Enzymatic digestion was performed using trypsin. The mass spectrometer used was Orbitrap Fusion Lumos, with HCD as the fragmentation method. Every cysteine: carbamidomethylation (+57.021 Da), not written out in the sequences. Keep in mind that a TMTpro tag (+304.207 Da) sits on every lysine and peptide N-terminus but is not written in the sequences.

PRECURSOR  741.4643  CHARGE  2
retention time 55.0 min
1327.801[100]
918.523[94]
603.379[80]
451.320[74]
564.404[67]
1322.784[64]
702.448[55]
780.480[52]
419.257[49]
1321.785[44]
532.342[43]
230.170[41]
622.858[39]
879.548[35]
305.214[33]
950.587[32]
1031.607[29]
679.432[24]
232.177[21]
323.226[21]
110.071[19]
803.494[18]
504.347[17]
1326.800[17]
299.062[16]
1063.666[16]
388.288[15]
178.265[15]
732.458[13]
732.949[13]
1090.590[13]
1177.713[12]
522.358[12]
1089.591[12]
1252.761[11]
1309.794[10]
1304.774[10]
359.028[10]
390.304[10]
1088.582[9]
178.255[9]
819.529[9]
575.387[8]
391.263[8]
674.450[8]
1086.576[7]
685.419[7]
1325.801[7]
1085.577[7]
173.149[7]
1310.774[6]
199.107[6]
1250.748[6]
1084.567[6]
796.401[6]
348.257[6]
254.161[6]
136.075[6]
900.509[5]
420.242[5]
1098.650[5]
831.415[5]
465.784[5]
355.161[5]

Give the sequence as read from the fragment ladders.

Neutral precursor mass: 1480.914 Da, from m/z 741.4643 at charge 2+.

The y ions, taken from the C-terminus, build up from water plus a proton (19.018):
y1 451.320: +432.302 = K(+304.21)
y2 564.404: +113.084 = L/I
y3 679.432: +115.028 = D
y4 780.480: +101.048 = T
y5 879.548: +99.068 = V
y6 950.587: +71.039 = A
y7 1063.666: +113.079 = L/I
Subtracting the last y ion from MH+: 418.26 = N with the terminal +304.21

b ions: N-terminus first, starting mass one proton (1.007):
b1 419.257: +418.250 = N with the terminal +304.21
b2 532.342: +113.085 = L/I
b3 603.379: +71.037 = A
b4 702.448: +99.069 = V
b5 803.494: +101.046 = T
b6 918.523: +115.029 = D
b7 1031.607: +113.084 = L/I
Gap from the last b ion to MH+ - H2O: 432.30 = K(+304.21)

Result: NLAVTDIK, 1480.911 Da (calculated). Caveat: nothing in these steps tells L from I.

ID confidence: confident
Assigned peaks: intact tag (305.214) | a1 (391.263) | b1 (419.257) | y1 (451.320) | a2 (504.347) | b2 (532.342) | y2 (564.404) | a3 (575.387) | b3 (603.379) | a4 (674.450) | y3 (679.432) | b4-NH3 (685.419) | b4 (702.448) | prec-H2O++ (732.458) | prec-NH3++ (732.949) | y4 (780.480) | b5 (803.494) | y5 (879.548) | b6-H2O (900.509) | b6 (918.523) | y6 (950.587) | b7 (1031.607) | y7 (1063.666)